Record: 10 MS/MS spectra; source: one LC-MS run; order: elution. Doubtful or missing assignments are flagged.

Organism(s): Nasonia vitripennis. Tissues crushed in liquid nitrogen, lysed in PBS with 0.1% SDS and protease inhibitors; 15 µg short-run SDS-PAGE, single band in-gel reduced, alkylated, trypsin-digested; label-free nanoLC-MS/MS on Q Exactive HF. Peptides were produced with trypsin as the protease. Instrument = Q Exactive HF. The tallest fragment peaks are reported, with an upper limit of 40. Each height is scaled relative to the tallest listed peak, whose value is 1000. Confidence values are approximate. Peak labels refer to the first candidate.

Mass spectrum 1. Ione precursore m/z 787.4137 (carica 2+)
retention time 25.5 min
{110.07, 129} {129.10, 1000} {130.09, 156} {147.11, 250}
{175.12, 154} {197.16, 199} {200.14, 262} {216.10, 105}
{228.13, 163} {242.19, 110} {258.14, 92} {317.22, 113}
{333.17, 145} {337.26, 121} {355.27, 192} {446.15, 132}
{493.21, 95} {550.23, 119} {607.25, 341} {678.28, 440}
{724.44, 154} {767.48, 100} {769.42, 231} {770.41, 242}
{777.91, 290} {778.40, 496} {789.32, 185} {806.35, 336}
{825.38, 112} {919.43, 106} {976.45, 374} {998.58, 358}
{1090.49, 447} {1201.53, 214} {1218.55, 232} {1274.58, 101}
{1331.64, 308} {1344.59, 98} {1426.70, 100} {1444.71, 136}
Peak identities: 129.10 -> y1-H2O, 130.09 -> y1-NH3, 147.11 -> y1, 242.19 -> b2, 258.14 -> y2-H2O, 333.17 -> y3, 337.26 -> b3-H2O, 355.27 -> b3, 493.21 -> y4, 550.23 -> y5, 607.25 -> y6, 678.28 -> y7, 767.48 -> b7, 777.91 -> prec-H2O++, 778.40 -> prec-NH3++, 789.32 -> y8-NH3, 806.35 -> y8, 919.43 -> y9, 976.45 -> y10, 1090.49 -> y11, 1201.53 -> y12-NH3, 1218.55 -> y12, 1331.64 -> y13, 1426.70 -> b14, 1444.71 -> y14
Best hit: KLLQNGIQAGGC(cam)GEK with an M+1 precursor, probability 99%
PTMs: carbamidomethylation on C12; Theoretical neutral mass: 1571.8090 Da; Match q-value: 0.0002; Protein: (S)-3-amino-2-methylpropionate transaminase (A0A7M7LMN5); Protein's organism: Nasonia vitripennis; Stretches of unproven order: G13-E14

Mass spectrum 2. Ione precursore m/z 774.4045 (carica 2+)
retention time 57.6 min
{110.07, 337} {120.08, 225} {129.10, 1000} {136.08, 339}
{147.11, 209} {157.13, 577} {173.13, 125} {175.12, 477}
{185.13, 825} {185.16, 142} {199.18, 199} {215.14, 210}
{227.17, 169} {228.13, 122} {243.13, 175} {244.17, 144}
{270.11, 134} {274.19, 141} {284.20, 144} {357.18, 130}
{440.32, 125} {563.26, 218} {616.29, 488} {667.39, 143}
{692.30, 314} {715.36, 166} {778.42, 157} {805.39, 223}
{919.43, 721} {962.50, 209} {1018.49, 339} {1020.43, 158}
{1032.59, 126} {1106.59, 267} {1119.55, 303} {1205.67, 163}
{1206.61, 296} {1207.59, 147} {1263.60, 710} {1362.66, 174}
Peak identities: 157.13 -> a2, 175.12 -> y1, 185.13 -> b2, 215.14 -> int. LE-CO, 228.13 -> int. NL, 243.13 -> int. LE, 274.19 -> y2, 284.20 -> b3, 357.18 -> int. NLE, 563.26 -> y4, 692.30 -> y5, 805.39 -> y6, 919.43 -> y7, 1018.49 -> y8, 1119.55 -> y9, 1263.60 -> y11, 1362.66 -> y12
Best hit: ALVGSTVNLEC(cam)EVR with an M+1 precursor, probability 99%
PTMs: carbamidomethylation on C11; Theoretical neutral mass: 1545.7821 Da; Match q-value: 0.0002; Stretches of unproven order: A1-L2, G4-S5, C11-E12

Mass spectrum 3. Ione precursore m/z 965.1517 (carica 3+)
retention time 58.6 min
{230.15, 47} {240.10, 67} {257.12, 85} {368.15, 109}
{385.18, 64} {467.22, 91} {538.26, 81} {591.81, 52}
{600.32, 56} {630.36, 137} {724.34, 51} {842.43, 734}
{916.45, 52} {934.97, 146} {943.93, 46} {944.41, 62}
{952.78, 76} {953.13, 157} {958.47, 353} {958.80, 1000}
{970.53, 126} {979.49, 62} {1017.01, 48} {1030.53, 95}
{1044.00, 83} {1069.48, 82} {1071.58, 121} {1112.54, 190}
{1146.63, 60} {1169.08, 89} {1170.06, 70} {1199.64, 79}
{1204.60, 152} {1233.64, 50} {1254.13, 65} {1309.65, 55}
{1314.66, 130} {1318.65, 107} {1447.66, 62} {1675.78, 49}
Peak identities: 230.15 -> int. TK, 240.10 -> b2-NH3, 257.12 -> b2, 368.15 -> b3-NH3, 385.18 -> b3, 467.22 -> b4-NH3, 538.26 -> b5-NH3, 591.81 -> y10-NH3++, 600.32 -> y10++, 630.36 -> y5, 724.34 -> b12-NH3++, 842.43 -> y7, 916.45 -> b8-H2O, 958.47 -> prec-H2O+++, 958.80 -> prec-NH3+++, 970.53 -> y8, 979.49 -> y16++, 1030.53 -> b9-NH3, 1044.00 -> y17++, 1071.58 -> y9, 1112.54 -> y18++, 1169.08 -> y19++, 1199.64 -> y10, 1204.60 -> y20++, 1254.13 -> y21++, 1314.66 -> y11, 1447.66 -> b12-NH3, 1675.78 -> b14-NH3
Best hit: QQQVALHEIC(cam)QEIDQTKPDVEQVR with an M+2 precursor, probability 99%
PTMs: carbamidomethylation on C10; Theoretical neutral mass: 2890.4243 Da; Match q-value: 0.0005; Protein: Microtubule-actin cross-linking factor 1 (A0A7M7Q4I4); Protein's organism: Nasonia vitripennis; Stretches of unproven order: I9-I13, P18-D19, V20-R24

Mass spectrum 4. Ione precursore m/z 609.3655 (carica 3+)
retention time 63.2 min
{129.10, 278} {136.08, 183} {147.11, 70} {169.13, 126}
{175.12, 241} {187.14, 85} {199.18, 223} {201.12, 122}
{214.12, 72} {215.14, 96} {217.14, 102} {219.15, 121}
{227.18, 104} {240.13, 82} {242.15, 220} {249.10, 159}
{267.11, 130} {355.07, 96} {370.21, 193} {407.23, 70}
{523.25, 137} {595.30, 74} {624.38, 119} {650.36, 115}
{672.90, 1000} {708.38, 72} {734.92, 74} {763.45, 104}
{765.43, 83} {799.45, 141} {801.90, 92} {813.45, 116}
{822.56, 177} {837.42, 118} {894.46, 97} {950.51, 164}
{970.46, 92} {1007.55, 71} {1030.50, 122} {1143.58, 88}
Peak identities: 175.12 -> y1, 199.18 -> a2, 227.18 -> b2, 650.36 -> y5, 763.45 -> y6, 799.45 -> y13++
Best hit: ILEKIDVLHLEFAKR with an M+2 precursor, probability 90%
PTMs: none; Theoretical neutral mass: 1823.0669 Da; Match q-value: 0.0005; Stretches of unproven order: E3-H9, E11-K14

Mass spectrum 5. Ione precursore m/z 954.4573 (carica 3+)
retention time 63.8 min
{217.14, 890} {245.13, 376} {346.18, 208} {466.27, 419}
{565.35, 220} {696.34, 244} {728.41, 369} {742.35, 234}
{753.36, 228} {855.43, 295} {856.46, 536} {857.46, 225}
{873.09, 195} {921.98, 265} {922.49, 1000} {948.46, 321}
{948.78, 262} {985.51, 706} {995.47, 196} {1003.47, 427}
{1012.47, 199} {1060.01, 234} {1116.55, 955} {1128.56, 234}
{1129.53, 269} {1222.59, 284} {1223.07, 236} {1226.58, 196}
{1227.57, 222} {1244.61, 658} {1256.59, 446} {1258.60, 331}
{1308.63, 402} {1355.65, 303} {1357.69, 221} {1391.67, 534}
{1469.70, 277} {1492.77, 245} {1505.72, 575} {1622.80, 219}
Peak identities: 217.14 -> a2, 245.13 -> b2, 346.18 -> b3, 466.27 -> y3, 565.35 -> y4, 696.34 -> y10++, 728.41 -> y5, 742.35 -> b7, 753.36 -> y11++, 855.43 -> b8, 856.46 -> y6, 948.46 -> prec-NH3+++, 985.51 -> y7, 1003.47 -> y16++, 1060.01 -> y17++, 1116.55 -> y8, 1128.56 -> y18++, 1222.59 -> y20++, 1226.58 -> y9-H2O, 1227.57 -> y9-NH3, 1244.61 -> y9, 1256.59 -> b12, 1308.63 -> y22++, 1355.65 -> b13, 1391.67 -> y10, 1469.70 -> b14, 1505.72 -> y11
Best hit: MLTASTHLGTENVNFQMEQYVYKR with an M+1 precursor, probability 99%
PTMs: none; Theoretical neutral mass: 2859.3684 Da; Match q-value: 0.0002; Protein: Small ribosomal subunit protein uS2 (100116902, A0A7M7H7K0); Protein's organism: Nasonia vitripennis; Stretches of unproven order: M1-L2, S5-T6, G9-N12, Y22-R24

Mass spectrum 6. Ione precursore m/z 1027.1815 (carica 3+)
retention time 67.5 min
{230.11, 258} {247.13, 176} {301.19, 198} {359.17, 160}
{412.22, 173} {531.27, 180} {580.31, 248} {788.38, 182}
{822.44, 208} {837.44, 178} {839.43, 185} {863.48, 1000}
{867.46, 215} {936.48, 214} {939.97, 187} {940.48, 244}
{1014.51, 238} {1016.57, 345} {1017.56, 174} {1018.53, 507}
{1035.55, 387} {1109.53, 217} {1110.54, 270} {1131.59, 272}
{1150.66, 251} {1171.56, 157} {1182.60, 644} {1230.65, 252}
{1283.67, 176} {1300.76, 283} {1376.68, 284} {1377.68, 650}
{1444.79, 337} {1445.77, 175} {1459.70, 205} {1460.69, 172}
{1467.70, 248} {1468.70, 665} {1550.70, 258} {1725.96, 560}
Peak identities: 247.13 -> y2, 788.38 -> b15-H2O++, 939.97 -> b18-H2O++, 940.48 -> b18-H2O++ M+1, 1014.51 -> y9, 1182.60 -> y11, 1283.67 -> y12, 1468.70 -> y14-NH3
Best hit: LVEKVEDTSTSTTTTTTTPAPTNVLENVE with an M+1 precursor, probability 60%

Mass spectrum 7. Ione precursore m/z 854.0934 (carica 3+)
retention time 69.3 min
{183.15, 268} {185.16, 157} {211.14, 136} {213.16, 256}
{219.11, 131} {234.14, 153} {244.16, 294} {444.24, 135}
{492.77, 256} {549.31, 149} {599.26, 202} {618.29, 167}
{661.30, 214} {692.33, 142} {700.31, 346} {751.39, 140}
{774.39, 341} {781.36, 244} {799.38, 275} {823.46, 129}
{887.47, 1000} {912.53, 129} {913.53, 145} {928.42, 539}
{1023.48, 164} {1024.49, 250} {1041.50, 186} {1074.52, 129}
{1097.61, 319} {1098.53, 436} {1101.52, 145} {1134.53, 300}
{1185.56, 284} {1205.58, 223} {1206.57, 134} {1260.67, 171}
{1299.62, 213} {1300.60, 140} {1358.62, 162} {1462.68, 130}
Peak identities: 183.15 -> int. LP-CO, 211.14 -> int. LP, 234.14 -> y2, 444.24 -> b8++, 492.77 -> b9++, 549.31 -> b10++, 599.26 -> y5, 661.30 -> b6, 700.31 -> y6, 751.39 -> b14-NH3++, 774.39 -> b7, 781.36 -> y7-H2O, 799.38 -> y7, 887.47 -> b8, 928.42 -> y8, 1023.48 -> y9-H2O, 1024.49 -> y9-NH3, 1041.50 -> y9, 1097.61 -> b10, 1098.53 -> y10, 1185.56 -> y11, 1260.67 -> b11, 1299.62 -> y12, 1462.68 -> y13
Best hit: DGTLHHILPIYNSGIEVTSYDSK with an M+1 precursor, probability 85%; or DGTLHHILPIYN(deam)SGIEVTSYDSK, probability 15%
The 1 Da shift has two readings: isotope or deamidation.
PTMs: none; Theoretical neutral mass: 2558.2653 Da; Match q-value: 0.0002; Stretches of unproven order: D1-H6, S19-D21, S22-K23

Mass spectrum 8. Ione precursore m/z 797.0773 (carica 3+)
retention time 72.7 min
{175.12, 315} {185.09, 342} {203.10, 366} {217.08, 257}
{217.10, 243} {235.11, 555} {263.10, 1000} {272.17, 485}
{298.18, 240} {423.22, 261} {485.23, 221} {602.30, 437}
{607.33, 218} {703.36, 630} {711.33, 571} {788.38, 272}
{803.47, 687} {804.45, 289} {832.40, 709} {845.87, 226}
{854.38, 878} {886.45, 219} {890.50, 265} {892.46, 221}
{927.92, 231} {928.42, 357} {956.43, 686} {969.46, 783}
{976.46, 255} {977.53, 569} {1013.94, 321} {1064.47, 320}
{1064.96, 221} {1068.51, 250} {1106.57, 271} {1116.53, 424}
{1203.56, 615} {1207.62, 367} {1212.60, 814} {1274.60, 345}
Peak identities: 423.22 -> y3, 803.47 -> y7, 890.50 -> y8, 977.53 -> y9, 1068.51 -> b10, 1106.57 -> y10, 1207.62 -> y11
Best hit: SKTQFAQGYGLTESSPVALFEK with an M+1 precursor, probability 90%
PTMs: none; Theoretical neutral mass: 2387.2009 Da; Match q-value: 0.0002; Protein: Luciferin 4-monooxygenase (A0A7M7IRQ6); Protein's organism: Nasonia vitripennis; Stretches of unproven order: S1-G10, P16-L19, F20-K22

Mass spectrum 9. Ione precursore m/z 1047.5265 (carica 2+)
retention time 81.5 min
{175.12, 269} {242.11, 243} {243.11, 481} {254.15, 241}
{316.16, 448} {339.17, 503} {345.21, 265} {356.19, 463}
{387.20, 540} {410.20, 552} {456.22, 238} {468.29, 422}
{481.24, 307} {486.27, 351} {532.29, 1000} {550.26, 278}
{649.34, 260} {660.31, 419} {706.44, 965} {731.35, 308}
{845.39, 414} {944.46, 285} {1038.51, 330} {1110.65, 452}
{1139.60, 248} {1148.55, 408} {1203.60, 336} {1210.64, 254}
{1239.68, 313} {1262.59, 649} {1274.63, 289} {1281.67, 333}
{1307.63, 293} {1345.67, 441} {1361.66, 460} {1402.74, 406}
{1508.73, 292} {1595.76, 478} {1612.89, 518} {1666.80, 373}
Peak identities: 243.11 -> b2, 339.17 -> b3-NH3, 356.19 -> b3, 410.20 -> b4-NH3, 456.22 -> y4, 481.24 -> b5-NH3, 660.31 -> y6, 731.35 -> y7, 845.39 -> y8, 944.46 -> y9, 1148.55 -> y11, 1262.59 -> y12, 1361.66 -> y13, 1508.73 -> y14, 1595.76 -> y15, 1666.80 -> y16
Best hit: QNLAASFVNGFVNAGFGHDK with an M+1 precursor, probability 90%
PTMs: none; Theoretical neutral mass: 2092.0126 Da; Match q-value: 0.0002; Protein: 26S proteasome non-ATPase regulatory subunit 2 (100121377, A0A7M7GEY0); Protein's organism: Nasonia vitripennis; Stretches of unproven order: Q1-N2, G10-F11, G15-F16, G17-K20

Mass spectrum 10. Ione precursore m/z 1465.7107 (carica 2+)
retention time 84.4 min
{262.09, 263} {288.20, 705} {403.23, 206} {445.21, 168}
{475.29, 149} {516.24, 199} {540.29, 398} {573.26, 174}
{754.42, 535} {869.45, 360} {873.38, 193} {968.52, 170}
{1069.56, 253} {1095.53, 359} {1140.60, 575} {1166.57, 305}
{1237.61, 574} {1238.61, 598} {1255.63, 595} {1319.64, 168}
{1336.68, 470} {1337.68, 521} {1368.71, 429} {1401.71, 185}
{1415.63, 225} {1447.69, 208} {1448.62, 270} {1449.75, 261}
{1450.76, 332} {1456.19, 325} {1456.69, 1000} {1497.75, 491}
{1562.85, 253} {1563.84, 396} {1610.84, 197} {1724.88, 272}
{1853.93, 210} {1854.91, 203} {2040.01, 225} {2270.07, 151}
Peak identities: 288.20 -> y2, 403.23 -> y3, 445.21 -> b4-NH3, 516.24 -> b5-NH3, 540.29 -> y4, 573.26 -> b6-NH3, 754.42 -> y6, 869.45 -> y7, 873.38 -> b9-NH3, 968.52 -> y8, 1069.56 -> y9, 1140.60 -> y10, 1237.61 -> y11-H2O, 1238.61 -> y11-NH3, 1255.63 -> y11, 1319.64 -> y24++, 1368.71 -> y12, 1415.63 -> b13-NH3, 1456.19 -> prec-H2O++, 1456.69 -> prec-NH3++, 1497.75 -> y13, 1610.84 -> y14, 1724.88 -> y15, 1853.93 -> y16, 2040.01 -> y17
Best hit: QYGLAGANDWENLEIDATVDTIHDLR with an M+1 precursor, probability 95%
PTMs: none; Theoretical neutral mass: 2928.3890 Da; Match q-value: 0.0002; Protein: glutathione transferase (100115470, A0A7M7TEH3); Protein's organism: Nasonia vitripennis; Stretches of unproven order: Q1-Y2, G3-D9, T21-I22, L25-R26